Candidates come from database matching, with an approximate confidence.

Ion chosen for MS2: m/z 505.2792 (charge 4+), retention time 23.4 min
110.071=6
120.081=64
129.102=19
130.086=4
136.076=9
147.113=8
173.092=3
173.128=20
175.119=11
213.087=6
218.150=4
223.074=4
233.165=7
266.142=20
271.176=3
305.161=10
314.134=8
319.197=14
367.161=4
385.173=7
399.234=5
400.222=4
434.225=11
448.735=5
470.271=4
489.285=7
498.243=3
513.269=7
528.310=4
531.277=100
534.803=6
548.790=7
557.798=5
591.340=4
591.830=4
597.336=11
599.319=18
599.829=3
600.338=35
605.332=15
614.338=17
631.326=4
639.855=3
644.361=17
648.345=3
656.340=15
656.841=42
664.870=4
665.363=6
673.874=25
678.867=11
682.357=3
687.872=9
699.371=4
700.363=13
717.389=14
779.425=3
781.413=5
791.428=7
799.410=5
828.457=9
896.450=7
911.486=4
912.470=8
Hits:
- RIEAETKTAGGLFLPDTAK, almost certain, 99%
PTMs: none; Elemental formula: C89H148N24O29; Theoretical neutral mass: 2017.0844 Da; Precursor error: +1.6 ppm; Explained intensity: 59%; Backbone bonds with an ion: 13 of 18; Measured neutral mass: 2017.088 Da; Order taken from the database: R1-E3, T8-G11
Peak annotations: {"imm. F": 120.081, "y1-H2O+": 129.102, "y1-NH3+": 130.086, "y1+": 147.113, "internal TA": 173.092, "internal PD": 213.087, "y2+": 218.150, "y5++": 266.142, "internal PDT": 314.134, "y3+": 319.197, "internal PDTA": 385.173, "b3+": 399.234, "y4+": 434.225, "b4+": 470.271, "y5-H2O+": 513.269, "y5+": 531.277, "b11-H2O++": 548.790, "b11++": 557.798, "b5+": 599.319, "b12-H2O++": 605.332, "b12++": 614.338, "y6+": 644.361, "b13-H2O++": 678.867, "b6-H2O+": 682.357, "b13++": 687.872, "b6+": 700.363, "y7+": 791.428, "b7+": 828.457, "b8-H2O+": 911.486, "b8-NH3+": 912.470}

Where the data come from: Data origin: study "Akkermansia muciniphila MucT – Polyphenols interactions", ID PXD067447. Organism of origin: Akkermansia muciniphila ATCC BAA-835. Proteins were digested with trypsin. Fragmentation: HCD; instrument: Orbitrap Exploris 480.